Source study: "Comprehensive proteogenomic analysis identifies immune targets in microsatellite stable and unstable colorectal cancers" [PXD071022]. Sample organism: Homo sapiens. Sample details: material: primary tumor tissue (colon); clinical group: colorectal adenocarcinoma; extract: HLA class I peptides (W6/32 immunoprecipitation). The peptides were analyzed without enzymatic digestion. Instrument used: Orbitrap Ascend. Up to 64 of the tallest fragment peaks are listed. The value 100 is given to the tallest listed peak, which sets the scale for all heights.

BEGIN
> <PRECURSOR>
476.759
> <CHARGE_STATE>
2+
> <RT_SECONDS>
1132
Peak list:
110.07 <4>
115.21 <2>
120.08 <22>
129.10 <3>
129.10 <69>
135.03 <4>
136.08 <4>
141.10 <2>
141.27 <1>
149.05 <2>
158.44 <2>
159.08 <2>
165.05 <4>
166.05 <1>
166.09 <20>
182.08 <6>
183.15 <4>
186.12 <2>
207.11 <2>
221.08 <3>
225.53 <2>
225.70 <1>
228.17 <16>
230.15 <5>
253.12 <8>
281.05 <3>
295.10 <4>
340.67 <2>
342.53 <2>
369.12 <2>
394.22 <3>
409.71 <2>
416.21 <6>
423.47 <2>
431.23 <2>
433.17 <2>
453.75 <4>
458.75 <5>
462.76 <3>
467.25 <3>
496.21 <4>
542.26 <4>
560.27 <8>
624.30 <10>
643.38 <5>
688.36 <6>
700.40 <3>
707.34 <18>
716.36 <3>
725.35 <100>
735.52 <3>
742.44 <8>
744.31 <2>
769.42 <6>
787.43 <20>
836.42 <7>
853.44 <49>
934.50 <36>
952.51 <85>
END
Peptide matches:
- VKTKADGSF: firm, 99%
Modified residues: none
Formula: C42H69N11O14
Calculated monoisotopic mass: 951.5025 Da
Bond coverage: 7 of 8
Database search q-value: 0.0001
Residues the ladder does not order: A5-D6
Peak assignments: {"imm. F": 120.08, "y1": 166.09, "b2": 228.17, "KT internal": 230.15, "y2": 253.12, "b8++": 394.22, "TKAD internal": 416.21, "y5": 496.21, "y6": 624.30, "b6": 643.38, "b7": 700.40, "y7-H2O": 707.34, "y7": 725.35, "b8-H2O": 769.42, "b8": 787.43, "y8-NH3": 836.42, "y8": 853.44, "precursor": 952.51}